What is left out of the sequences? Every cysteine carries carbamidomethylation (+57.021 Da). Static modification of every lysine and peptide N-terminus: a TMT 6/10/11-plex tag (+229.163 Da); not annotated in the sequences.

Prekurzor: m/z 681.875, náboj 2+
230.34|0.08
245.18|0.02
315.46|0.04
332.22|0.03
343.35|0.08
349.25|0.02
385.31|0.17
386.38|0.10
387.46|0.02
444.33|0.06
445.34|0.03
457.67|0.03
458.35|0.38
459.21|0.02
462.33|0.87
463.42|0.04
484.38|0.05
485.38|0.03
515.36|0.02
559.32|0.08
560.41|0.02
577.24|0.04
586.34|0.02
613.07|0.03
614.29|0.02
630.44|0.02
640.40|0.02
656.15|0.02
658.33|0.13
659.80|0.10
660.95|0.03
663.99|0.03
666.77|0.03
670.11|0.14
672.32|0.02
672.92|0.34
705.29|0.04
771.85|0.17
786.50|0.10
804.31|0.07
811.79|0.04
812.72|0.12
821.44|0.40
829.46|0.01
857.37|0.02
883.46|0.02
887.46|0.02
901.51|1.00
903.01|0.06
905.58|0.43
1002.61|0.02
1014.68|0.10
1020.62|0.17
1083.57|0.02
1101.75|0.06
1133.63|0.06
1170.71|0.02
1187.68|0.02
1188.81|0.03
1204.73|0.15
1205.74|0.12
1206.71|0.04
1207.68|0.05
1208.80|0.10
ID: LDTVQDLSSR
Match confidence: firm, 99%
Molecular formula: C54[13C]4H100N15[15N]O21; Calculated mass: 1361.7353 Da; Matched intensity: 63%; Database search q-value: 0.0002; Protein: 25.3 kDa vesicle transport protein (PAPYR_937, A0ABQ8UT58); Position in protein: 161-170
What each peak is: 349.25 y3 | 462.33 y4 | 577.24 y5 | 705.29 y6 | 804.31 y7 | 905.58 y8 | 1020.62 y9 | 343.35 b1 | 458.35 b2 | 559.32 b3 | 658.33 b4 | 786.50 b5 | 901.51 b6 | 1014.68 b7 | 1101.75 b8 | 1188.81 b9 | 245.18 y2-17 | 332.22 y3-17 | 887.46 y8-18 | 1170.71 b9-18 | 315.46 a1 | 630.44 a4 | 672.92 precursor-18^2 | 459.21 b2+i | 463.42 y4+i

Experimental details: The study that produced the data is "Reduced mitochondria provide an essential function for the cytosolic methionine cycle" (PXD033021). Organism of origin: Paratrimastix pyriformis. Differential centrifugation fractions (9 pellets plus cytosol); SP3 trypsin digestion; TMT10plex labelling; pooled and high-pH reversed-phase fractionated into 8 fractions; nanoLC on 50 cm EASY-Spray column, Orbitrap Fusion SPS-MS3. Recorded for this sample: material: cells; tmt channels: differential centrifugation subcellular fractions (LOPIT). Proteolytic enzyme: trypsin. The peptide ions were fragmented by CID; the mass spectrometer was Orbitrap Fusion. Fragment tolerance: 0.5 m/z.